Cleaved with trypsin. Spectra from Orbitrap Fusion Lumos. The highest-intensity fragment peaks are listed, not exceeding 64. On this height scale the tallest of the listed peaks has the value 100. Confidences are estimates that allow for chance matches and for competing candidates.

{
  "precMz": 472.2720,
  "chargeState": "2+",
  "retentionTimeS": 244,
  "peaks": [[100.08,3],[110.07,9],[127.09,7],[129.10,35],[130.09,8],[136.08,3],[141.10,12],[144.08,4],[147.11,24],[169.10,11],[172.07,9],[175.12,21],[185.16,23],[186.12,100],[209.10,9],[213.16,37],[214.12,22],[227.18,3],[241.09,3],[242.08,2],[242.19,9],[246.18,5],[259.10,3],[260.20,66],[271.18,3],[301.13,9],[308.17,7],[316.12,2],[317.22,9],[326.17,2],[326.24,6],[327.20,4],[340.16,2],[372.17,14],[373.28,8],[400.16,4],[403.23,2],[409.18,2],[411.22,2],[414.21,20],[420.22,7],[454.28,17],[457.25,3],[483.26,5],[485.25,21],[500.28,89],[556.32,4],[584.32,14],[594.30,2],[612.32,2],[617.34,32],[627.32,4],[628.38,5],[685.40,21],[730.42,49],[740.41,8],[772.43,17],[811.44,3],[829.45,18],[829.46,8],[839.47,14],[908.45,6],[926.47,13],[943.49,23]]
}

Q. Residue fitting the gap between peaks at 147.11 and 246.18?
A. Between the peaks lies a gap of 99.07, matching valine (V), for which the residue mass is 99.07.

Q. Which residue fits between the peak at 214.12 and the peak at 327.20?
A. The separation is 113.08, consistent with leucine or isoleucine (L/I) at residue mass 113.08.

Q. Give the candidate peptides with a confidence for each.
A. NVIYHAVK
Certainty: 99%

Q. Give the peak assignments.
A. 110.07 [immonium H]; 129.10 [y1-H2O]; 130.09 [y1-NH3]; 136.08 [immonium Y]; 147.11 [y1]; 186.12 [a2]; 214.12 [b2]; 246.18 [y2]; 308.17 [internal HAV]; 317.22 [y3]; 327.20 [b3]; 372.17 [internal YHA]; 414.21 [internal IYH]; 454.28 [y4]; 485.25 [internal IYHA]; 617.34 [y5]; 627.32 [b5]; 730.42 [y6]